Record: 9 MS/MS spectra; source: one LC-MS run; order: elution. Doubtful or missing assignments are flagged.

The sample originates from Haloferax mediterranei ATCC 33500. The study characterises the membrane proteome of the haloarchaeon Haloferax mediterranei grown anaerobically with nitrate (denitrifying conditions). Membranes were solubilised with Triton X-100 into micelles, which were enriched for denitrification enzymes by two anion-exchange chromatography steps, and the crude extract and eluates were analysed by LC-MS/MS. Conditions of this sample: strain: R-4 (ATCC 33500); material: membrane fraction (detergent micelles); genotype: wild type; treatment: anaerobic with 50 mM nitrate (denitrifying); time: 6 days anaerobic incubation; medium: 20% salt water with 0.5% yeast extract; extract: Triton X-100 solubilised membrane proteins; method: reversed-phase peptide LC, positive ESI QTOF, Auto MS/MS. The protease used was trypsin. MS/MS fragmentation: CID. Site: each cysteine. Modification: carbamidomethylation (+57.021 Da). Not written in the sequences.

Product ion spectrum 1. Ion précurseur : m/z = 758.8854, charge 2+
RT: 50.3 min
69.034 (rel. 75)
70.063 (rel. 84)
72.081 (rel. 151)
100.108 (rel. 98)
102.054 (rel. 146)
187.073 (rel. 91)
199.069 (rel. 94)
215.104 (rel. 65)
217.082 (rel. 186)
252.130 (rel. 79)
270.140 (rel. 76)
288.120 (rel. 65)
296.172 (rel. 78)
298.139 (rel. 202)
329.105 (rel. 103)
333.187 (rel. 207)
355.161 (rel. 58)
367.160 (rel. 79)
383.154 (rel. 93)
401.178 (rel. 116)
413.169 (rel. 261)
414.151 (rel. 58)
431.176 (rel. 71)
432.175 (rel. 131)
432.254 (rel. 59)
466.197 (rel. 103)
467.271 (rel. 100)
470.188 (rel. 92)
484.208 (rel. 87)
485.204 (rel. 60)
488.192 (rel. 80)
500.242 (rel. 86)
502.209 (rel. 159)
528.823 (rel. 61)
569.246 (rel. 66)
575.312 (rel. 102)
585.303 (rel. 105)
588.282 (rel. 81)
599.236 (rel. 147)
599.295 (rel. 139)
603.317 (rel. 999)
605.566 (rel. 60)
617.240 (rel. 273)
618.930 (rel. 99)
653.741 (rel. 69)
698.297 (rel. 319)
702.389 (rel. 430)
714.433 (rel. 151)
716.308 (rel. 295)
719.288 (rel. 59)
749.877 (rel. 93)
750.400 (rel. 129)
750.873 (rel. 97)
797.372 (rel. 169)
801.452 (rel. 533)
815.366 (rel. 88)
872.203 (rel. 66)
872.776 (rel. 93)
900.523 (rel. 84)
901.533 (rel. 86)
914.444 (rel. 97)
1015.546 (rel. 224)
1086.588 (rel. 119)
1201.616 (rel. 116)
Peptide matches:
#1 ESVDADVVVGNVGTR - confident, 99%
Species: Haloferax mediterranei
Neutral mass: 1515.756 Da
Identified fragments:
333.187  y3
432.254  y4
603.317  y6
702.389  y7
801.452  y8
900.523  y9
1015.546  y10
1086.588  y11
1201.616  y12
217.082  b2
431.176  b4
502.209  b5
617.240  b6
716.308  b7
815.366  b8
914.444  b9
585.303  y6-H2O
199.069  b2-H2O
298.139  b3-H2O
413.169  b4-H2O
484.208  b5-H2O
599.236  b6-H2O
698.297  b7-H2O
797.372  b8-H2O
102.054  a1
749.877  p-H2O^2+
215.104  int. VD
72.081  V immonium
901.533  y9 M+1

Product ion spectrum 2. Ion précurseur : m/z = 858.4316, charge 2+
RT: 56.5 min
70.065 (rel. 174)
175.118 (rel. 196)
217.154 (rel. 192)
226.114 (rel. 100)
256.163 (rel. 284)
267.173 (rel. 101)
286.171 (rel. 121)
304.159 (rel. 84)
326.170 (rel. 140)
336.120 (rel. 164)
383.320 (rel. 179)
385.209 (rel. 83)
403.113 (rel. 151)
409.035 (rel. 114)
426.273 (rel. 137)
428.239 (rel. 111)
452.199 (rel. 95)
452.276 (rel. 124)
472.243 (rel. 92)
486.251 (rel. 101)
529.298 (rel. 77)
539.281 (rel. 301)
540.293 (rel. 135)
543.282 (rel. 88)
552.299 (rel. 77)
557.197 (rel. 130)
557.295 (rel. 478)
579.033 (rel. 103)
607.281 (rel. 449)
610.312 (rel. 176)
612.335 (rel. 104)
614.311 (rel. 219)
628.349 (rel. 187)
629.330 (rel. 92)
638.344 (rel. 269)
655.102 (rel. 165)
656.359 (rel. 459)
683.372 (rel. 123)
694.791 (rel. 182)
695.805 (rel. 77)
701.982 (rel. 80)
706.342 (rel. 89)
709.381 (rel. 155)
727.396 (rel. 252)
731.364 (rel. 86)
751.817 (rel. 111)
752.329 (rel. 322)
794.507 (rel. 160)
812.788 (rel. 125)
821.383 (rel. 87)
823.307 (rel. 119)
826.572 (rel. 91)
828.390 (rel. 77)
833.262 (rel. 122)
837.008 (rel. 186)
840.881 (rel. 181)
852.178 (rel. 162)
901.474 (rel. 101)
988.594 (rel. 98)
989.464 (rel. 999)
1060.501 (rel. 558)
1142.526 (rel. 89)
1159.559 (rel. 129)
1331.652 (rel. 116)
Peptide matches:
#1 ALAETAVAPADVPGYDR - confident, 99%
Species: Haloferax mediterranei
Neutral mass: 1714.849 Da
Identified fragments:
175.118  y1
607.281  y5
706.342  y6
821.383  y7
989.464  y9
1060.501  y10
1159.559  y11
1331.652  y13
256.163  b3
385.209  b4
486.251  b5
557.295  b6
656.359  b7
727.396  b8
1142.526  y11-NH3
539.281  b6-H2O
638.344  b7-H2O
709.381  b8-H2O
529.298  a6
336.120  int. GYD
70.065  P immonium

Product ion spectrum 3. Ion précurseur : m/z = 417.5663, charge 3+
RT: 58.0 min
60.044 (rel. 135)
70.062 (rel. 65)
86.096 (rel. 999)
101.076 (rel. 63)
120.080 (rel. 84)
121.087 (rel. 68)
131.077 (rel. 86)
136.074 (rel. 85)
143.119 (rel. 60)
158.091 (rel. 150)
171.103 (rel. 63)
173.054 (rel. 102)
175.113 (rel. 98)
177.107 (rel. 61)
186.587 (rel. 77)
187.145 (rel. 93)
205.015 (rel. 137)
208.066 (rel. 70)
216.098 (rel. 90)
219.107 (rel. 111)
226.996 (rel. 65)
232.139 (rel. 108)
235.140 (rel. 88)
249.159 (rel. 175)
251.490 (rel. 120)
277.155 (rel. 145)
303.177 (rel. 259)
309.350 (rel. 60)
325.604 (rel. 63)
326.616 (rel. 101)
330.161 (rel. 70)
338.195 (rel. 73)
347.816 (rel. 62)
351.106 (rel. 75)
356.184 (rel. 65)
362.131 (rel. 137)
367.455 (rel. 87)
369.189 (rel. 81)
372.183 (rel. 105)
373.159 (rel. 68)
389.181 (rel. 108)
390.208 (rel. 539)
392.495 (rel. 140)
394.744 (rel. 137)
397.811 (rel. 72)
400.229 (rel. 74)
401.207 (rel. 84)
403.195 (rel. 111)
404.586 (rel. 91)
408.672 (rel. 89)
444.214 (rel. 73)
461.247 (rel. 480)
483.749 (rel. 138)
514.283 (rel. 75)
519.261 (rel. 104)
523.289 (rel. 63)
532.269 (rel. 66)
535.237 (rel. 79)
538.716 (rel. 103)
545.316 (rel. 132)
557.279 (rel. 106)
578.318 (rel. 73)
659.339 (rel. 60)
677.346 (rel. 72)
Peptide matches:
#1 LYDTIALASAGR - confident, 99%
Species: Haloferax mediterranei
Neutral mass: 1249.677 Da
Identified fragments:
232.139  y2
303.177  y3
390.208  y4
461.247  y5
277.155  b2
677.346  b6
158.091  y1-NH3
444.214  y5-NH3
659.339  b6-H2O
249.159  a2
216.098  int. SAG
60.044  S immonium
86.096  L/I immonium
136.074  Y immonium

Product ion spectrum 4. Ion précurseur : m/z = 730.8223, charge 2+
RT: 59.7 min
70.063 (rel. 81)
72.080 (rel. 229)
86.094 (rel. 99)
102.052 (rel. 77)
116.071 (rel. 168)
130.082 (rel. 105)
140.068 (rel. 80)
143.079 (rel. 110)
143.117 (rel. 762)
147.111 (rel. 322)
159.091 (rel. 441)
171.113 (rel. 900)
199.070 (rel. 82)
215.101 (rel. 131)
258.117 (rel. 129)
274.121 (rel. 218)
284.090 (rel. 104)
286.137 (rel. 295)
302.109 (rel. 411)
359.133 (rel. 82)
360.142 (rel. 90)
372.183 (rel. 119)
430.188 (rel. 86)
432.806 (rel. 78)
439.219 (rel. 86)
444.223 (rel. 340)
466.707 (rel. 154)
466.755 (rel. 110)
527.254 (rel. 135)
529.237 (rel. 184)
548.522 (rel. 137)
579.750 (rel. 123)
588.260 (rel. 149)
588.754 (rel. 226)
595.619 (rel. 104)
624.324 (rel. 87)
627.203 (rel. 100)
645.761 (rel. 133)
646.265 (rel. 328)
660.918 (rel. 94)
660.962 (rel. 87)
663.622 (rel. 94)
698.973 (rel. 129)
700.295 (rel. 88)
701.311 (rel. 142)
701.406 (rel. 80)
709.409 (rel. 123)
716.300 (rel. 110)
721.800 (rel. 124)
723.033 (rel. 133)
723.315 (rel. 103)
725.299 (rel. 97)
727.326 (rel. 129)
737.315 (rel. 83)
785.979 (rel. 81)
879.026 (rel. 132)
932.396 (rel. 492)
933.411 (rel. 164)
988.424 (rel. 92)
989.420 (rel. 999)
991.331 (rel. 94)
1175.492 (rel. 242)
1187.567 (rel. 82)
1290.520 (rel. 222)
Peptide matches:
#1 AVDWGPEDEWEK - fairly confident, 90%
Species: Haloferax mediterranei
Neutral mass: 1459.630 Da
Identified fragments:
147.111  y1
932.396  y7
466.707  y7^2+
989.420  y8
1175.492  y9
588.260  y9^2+
1290.520  y10
645.761  y10^2+
171.113  b2
286.137  b3
529.237  b5
444.223  y3-H2O
737.315  b7-H2O
143.117  a2
721.800  p-H2O^2+
215.101  int. VD
302.109  int. DW
359.133  int. DWG
70.063  P immonium
72.080  V immonium
159.091  W immonium

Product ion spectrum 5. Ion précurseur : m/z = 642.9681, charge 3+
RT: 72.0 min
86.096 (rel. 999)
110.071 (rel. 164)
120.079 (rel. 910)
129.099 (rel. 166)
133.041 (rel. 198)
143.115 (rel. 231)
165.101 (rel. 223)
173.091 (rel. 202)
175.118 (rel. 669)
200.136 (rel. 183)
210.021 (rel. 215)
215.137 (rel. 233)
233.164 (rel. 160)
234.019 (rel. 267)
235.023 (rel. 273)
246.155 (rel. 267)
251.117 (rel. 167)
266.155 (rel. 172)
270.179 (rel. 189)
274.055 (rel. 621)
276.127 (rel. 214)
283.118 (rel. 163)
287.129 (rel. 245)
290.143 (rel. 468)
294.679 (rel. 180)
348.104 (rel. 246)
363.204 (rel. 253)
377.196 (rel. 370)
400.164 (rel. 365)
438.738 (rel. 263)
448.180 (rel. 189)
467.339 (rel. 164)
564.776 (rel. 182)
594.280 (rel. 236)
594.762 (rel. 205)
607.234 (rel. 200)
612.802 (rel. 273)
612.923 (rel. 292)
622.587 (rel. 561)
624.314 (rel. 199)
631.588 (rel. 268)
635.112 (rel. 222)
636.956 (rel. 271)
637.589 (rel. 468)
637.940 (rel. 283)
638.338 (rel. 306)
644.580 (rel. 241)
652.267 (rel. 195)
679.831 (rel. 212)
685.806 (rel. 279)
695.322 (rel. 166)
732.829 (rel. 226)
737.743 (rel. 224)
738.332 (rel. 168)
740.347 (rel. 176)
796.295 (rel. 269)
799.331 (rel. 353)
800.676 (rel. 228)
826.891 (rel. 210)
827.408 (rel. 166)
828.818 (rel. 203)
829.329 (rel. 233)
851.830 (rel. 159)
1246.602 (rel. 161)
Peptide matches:
#1 FQHKPFTEIFCDMAR - fairly confident, 90%
Species: Haloferax mediterranei
Neutral mass: 1925.882 Da
Identified fragments:
175.118  y1
246.155  y2
377.196  y3
400.164  y6^2+
638.338  b5
86.096  L/I immonium
110.071  H immonium
120.079  F immonium
133.041  C(cam) immonium

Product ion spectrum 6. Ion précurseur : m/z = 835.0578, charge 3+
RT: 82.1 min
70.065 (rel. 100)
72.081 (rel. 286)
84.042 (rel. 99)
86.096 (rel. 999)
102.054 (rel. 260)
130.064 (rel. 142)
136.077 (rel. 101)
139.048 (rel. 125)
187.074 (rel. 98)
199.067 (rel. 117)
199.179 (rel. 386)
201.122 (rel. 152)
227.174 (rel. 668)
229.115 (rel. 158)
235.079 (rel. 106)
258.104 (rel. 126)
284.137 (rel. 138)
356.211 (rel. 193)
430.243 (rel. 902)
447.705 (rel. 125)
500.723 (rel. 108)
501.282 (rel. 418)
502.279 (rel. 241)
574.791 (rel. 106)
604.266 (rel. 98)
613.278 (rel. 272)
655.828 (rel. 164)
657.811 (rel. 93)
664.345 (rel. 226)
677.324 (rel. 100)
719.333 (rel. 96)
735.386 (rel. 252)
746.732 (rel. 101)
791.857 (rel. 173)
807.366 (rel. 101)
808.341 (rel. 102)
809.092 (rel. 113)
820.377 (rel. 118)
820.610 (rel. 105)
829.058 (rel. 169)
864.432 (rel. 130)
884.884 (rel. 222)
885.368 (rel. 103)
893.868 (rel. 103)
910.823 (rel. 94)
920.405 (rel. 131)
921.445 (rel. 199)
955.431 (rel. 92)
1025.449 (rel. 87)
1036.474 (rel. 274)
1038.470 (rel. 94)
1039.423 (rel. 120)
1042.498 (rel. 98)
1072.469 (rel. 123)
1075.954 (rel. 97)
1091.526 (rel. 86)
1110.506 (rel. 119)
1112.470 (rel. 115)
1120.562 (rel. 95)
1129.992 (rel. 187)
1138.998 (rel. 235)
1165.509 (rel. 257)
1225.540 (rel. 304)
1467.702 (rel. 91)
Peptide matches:
#1 LLEAGDHWTSDIEDGEAYAPWK - confident, 99%
Species: Haloferax mediterranei
Neutral mass: 2502.152 Da
Identified fragments:
430.243  y3
501.282  y4
664.345  y5
735.386  y6
864.432  y7
921.445  y8
1036.474  y9
1165.509  y10
1138.998  y20^2+
227.174  b2
356.211  b3
1110.506  b10
1225.540  b11
613.278  b11^2+
1467.702  b13
791.857  b14^2+
820.377  b15^2+
884.884  b16^2+
920.405  b17^2+
1129.992  y20-H2O^2+
604.266  b11-H2O^2+
199.179  a2
829.058  p-H2O^3+
284.137  int. PW
70.065  P immonium
86.096  L/I immonium
102.054  E immonium
136.077  Y immonium

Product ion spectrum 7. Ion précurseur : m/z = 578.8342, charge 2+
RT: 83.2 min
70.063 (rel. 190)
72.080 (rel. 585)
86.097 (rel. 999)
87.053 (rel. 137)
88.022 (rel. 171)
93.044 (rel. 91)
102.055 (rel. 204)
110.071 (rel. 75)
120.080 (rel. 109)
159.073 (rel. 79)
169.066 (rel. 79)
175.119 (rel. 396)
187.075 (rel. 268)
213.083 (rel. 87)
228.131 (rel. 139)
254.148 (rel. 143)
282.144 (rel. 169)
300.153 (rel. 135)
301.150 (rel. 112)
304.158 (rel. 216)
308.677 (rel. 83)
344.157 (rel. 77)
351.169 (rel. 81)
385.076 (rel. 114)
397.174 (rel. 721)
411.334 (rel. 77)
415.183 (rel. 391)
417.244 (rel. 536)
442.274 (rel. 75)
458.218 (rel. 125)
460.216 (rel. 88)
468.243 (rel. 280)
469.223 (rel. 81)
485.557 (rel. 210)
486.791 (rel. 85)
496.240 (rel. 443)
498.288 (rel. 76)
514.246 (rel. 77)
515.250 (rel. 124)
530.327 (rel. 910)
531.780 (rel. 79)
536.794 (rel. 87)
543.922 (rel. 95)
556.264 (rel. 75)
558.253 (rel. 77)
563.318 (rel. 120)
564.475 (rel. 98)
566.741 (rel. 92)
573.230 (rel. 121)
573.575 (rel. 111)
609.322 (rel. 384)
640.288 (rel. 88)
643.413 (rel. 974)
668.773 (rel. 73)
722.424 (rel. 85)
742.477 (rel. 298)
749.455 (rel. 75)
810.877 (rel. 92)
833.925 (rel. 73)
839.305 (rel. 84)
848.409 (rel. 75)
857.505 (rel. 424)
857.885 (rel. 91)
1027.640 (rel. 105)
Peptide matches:
#1 EGLDVLLLER - confident, 99%
Species: Haloferax mediterranei
Neutral mass: 1155.654 Da
Identified fragments:
175.119  y1
304.158  y2
417.244  y3
530.327  y4
643.413  y5
742.477  y6
857.505  y7
187.075  b2
300.153  b3
415.183  b4
514.246  b5
282.144  b3-H2O
397.174  b4-H2O
496.240  b5-H2O
609.322  b6-H2O
102.055  a1
72.080  V immonium
86.097  L/I immonium

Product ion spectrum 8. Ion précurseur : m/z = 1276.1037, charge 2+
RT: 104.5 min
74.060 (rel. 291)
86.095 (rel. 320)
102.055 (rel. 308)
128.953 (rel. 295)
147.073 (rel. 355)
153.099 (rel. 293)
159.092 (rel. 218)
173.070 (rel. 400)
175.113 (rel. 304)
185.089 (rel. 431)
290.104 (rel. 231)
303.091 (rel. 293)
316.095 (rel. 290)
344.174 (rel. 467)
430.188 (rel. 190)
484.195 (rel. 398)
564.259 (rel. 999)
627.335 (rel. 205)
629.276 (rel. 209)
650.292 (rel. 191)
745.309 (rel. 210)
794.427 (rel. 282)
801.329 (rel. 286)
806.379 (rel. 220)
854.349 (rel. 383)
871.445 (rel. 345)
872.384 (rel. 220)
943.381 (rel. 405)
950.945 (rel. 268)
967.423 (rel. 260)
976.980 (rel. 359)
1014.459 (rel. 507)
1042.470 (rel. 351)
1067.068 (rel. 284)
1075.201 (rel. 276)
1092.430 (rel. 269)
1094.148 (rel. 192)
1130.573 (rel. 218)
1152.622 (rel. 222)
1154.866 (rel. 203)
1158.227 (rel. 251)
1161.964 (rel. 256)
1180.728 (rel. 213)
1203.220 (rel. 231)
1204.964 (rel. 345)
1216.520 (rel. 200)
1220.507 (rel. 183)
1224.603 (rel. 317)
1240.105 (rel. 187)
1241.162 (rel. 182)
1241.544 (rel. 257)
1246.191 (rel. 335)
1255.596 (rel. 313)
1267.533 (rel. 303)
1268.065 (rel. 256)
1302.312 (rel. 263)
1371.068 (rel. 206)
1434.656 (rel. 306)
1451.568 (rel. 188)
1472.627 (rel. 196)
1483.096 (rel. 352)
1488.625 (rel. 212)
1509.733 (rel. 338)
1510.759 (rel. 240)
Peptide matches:
#1 DLGDEVDGAAVGIDGFTLELTGGSDK - tentative, 60%
Neutral mass: 2550.193 Da
Identified fragments:
564.259  y6
806.379  y8
1224.603  y12
1509.733  y15
629.276  b6
801.329  b8
943.381  b10
1042.470  b11
854.349  b9-H2O
74.060  T immonium
86.095  L/I immonium
102.055  E immonium

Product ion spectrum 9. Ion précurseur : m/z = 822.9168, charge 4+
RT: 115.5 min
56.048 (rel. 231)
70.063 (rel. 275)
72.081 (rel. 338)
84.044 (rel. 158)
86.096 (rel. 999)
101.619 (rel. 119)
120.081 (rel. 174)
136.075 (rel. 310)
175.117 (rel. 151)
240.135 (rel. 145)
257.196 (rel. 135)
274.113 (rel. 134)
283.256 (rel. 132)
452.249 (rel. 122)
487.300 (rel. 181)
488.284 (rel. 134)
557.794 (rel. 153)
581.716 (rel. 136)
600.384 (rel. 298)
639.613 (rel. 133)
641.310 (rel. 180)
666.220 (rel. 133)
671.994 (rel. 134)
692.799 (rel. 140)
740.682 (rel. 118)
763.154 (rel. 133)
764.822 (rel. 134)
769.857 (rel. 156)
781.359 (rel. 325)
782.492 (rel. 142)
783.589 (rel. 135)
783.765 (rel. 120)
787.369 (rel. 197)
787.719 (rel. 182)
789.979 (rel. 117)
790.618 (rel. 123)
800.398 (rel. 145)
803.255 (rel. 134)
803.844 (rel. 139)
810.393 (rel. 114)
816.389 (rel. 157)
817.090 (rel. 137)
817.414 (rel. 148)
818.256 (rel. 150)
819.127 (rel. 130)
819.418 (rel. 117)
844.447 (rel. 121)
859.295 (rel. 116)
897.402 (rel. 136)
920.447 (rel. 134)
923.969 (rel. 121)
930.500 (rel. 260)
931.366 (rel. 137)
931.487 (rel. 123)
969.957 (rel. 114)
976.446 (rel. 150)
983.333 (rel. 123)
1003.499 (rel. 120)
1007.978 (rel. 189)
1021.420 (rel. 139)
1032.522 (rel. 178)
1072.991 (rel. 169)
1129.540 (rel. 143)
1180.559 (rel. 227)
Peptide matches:
#1 IRDFLDGLPEALEEYHDMITSNEILQAR - fairly confident, 90%
Species: Haloferax mediterranei
Neutral mass: 3287.638 Da
Identified fragments:
175.117  y1
487.300  y4
600.384  y5
817.414  b7
930.500  b8
671.994  b17^3+
1072.991  b18^2+
1129.540  b19^2+
800.398  b7-NH3
70.063  P immonium
84.044  E-H2O immonium
86.096  L/I immonium
120.081  F immonium
136.075  Y immonium